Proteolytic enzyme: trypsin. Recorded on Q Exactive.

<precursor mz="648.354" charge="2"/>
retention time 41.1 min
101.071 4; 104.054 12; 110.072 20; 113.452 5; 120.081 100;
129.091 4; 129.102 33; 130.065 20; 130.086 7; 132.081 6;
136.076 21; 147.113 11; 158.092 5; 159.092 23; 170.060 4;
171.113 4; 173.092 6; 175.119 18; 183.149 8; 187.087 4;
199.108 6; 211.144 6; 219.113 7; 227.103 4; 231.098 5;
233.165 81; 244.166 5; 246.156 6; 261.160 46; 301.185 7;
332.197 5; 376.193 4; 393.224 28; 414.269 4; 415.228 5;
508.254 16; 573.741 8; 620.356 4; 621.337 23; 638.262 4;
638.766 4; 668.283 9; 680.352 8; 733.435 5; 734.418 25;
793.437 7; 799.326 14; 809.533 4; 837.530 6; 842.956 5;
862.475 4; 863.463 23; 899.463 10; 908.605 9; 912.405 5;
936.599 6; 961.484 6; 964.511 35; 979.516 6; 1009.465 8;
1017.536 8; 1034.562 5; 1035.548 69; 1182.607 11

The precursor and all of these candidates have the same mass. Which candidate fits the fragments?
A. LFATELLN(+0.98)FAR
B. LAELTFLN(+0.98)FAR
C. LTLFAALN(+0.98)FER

A fits best.

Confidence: 0.99
Peak assignments: {"175.119": "y1", "246.156": "y2", "393.224": "y3", "508.254": "y4", "621.337": "y5", "734.418": "y6", "863.463": "y7", "964.511": "y8", "1035.548": "y9", "1182.607": "y10", "261.160": "b2", "332.197": "b3", "158.092": "y1-NH3", "1017.536": "y9-H2O", "233.165": "a2", "173.092": "AT internal", "219.113": "FA internal", "231.098": "TE internal", "120.081": "imm(F)"}